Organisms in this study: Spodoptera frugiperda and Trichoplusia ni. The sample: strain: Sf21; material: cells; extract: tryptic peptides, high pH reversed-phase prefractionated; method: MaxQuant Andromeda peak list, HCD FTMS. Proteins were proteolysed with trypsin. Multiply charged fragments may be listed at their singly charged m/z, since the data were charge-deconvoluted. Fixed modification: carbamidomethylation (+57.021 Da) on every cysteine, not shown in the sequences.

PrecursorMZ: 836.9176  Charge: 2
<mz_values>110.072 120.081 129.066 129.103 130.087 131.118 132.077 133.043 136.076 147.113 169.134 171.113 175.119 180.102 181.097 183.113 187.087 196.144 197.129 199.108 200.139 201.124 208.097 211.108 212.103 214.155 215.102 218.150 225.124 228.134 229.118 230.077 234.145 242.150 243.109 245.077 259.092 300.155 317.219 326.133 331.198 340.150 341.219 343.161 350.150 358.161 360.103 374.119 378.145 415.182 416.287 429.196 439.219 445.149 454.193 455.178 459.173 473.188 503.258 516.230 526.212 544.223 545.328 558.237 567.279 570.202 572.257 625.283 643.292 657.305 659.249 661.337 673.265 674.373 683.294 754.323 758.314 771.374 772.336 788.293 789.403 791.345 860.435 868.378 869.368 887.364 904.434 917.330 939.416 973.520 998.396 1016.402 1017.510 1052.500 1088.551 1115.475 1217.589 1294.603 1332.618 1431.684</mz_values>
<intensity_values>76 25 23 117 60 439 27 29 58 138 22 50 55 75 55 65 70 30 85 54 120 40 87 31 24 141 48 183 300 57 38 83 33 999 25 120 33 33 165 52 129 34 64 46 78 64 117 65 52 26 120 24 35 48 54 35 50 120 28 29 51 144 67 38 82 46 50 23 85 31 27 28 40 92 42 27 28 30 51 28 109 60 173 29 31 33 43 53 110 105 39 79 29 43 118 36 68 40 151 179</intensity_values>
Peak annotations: {"147.113": "y1+", "218.150": "y2+", "317.219": "y3+", "416.287": "y4+", "545.328": "y5+", "674.373": "y6+", "789.403": "y7+", "860.435": "y8+", "973.520": "y9+", "1088.551": "y10+", "1217.589": "y11+", "1332.618": "y12+", "1431.684": "y13+", "242.150": "b2+", "341.219": "b3+", "129.103": "y1-H2O+", "130.087": "y1-NH3+", "200.139": "y2-H2O+", "201.124": "y2-NH3+", "225.124": "b2-NH3+", "439.219": "b4-NH3+", "567.279": "b5-H2O+", "683.294": "b6-NH3+", "214.155": "a2+", "171.113": "int VA", "215.102": "int VD", "228.134": "int QV", "229.118": "int DL", "245.077": "int DE", "259.092": "int EE", "300.155": "int DLA", "340.150": "int EDL-H2O", "343.161": "int QVD", "358.161": "int EDL", "360.103": "int DED", "374.119": "int DEE", "415.182": "int DLAD", "429.196": "int EDLA", "459.173": "int VDED", "473.188": "int DEDL"}
Ranked matches:
1. IQVDEDLADEEVVAK - 99%
Modifications: none | Elemental formula: C71H117N17O29 | Cleavages seen: 13 of 14 | Precursor neutral mass: 1671.821 Da | Order not shown by the fragments: I1-Q2